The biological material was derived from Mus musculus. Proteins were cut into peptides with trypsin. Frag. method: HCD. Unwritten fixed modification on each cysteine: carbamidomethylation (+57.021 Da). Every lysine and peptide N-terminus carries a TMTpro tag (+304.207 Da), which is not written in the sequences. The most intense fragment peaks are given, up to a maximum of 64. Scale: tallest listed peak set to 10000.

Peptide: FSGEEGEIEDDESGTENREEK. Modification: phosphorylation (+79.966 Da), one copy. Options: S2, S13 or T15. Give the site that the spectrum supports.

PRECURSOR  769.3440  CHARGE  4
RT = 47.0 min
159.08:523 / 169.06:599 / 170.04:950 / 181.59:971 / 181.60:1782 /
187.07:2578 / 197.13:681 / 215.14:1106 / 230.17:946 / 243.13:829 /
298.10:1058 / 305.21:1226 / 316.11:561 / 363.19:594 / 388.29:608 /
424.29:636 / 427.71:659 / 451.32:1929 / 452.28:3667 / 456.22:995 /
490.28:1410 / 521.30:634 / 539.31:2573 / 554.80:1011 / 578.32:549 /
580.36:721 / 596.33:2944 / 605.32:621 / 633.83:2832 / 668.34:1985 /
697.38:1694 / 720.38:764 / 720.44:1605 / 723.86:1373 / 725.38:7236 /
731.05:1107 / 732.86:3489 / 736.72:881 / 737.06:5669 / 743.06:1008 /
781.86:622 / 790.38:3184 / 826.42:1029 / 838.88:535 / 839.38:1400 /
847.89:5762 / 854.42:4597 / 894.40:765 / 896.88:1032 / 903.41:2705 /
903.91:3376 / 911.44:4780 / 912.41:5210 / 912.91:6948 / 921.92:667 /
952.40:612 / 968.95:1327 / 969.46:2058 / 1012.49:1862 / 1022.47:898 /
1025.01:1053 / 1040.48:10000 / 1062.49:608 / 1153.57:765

It is on S13, making the peptide FSGEEGEIEDDES[+79.9663]GTENREEK. y7++ at 605.32 and y8++ at 633.83: consistent with S13, not with T15. Placement on S13 fits b4 at 725.38, b6 at 911.44 and b7 at 1040.48; placement on S2 does not.

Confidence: 0.99
Matched peaks:
  451.32 y1
  580.36 y2
  490.28 y5++
  554.80 y6++
  605.32 y7++
  633.83 y8++
  896.88 y12++
  452.28 b1
  539.31 b2
  596.33 b3
  725.38 b4
  854.42 b5
  911.44 b6
  1040.48 b7
  1153.57 b8
  668.34 y9-H3PO4++
  732.86 y10-H3PO4++
  790.38 y11-H3PO4++
  847.89 y12-H3PO4++
  912.41 y13-H3PO4++
  952.40 y13-H2O++
  968.95 y14-H3PO4++
  521.30 b2-H2O
  578.32 b3-H2O
  1022.47 b7-H2O
  424.29 a1
  697.38 a4
  826.42 a5
  1012.49 a7
  159.08 int. GT
  169.06 int. GE-H2O
  187.07 int. GE
  215.14 int. EI-CO
  243.13 int. EI
  298.10 int. GEE-H2O
  316.11 int. GEE
  305.21 intact tag
  912.91 y13-H3PO4++ isotope
  969.46 y14-H3PO4++ isotope